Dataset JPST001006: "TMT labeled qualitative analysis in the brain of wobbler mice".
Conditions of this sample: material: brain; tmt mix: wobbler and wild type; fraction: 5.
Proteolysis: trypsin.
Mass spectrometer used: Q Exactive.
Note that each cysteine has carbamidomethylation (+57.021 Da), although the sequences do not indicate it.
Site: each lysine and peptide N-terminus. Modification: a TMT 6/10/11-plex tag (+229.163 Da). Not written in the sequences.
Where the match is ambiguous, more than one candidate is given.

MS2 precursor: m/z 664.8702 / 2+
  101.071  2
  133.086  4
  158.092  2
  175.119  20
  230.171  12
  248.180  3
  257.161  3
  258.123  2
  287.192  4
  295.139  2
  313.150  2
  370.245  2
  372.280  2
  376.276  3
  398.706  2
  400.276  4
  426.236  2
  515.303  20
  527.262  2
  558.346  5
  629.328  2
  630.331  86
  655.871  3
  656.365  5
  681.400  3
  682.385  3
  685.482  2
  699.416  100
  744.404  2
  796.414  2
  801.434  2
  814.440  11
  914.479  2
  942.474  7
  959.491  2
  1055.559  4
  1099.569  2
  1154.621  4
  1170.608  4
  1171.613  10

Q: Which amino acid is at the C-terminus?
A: Arginine, written R.

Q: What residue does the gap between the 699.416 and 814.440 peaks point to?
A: Between the peaks lies a gap of 115.024, matching aspartate (D), for which the residue mass is 115.027.

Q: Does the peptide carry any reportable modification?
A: No.

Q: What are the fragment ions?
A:
imm(Q): 101.071
y1-NH3: 158.092
y1: 175.119
cleaved tag: 230.171
y2-NH3: 257.161
b1: 287.192
internal PSQ-H2O: 295.139
internal PSQ: 313.150
y3-NH3: 370.245
a2: 372.280
b2: 400.276
internal PSQI: 426.236
b3: 515.303
b4: 630.331
precursor-H2O++: 655.871
precursor-NH3++: 656.365
y6-H2O: 681.400
y6-NH3: 682.385
y6: 699.416
y7: 814.440
a7: 914.479
b7: 942.474
b8: 1055.559
b9: 1154.621

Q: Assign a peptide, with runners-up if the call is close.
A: GLDDPSQIVR (confident, 99%)

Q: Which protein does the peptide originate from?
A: Importin-4 (Ipo4, Q8VI75), residues 402 to 411.

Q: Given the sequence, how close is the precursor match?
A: Taking 664.8722 as the calculated m/z, the error equals -3.0 ppm.

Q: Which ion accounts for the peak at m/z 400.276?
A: m/z 400.276 is due to b2, that is, the first 2 residues (GL), charge 1+.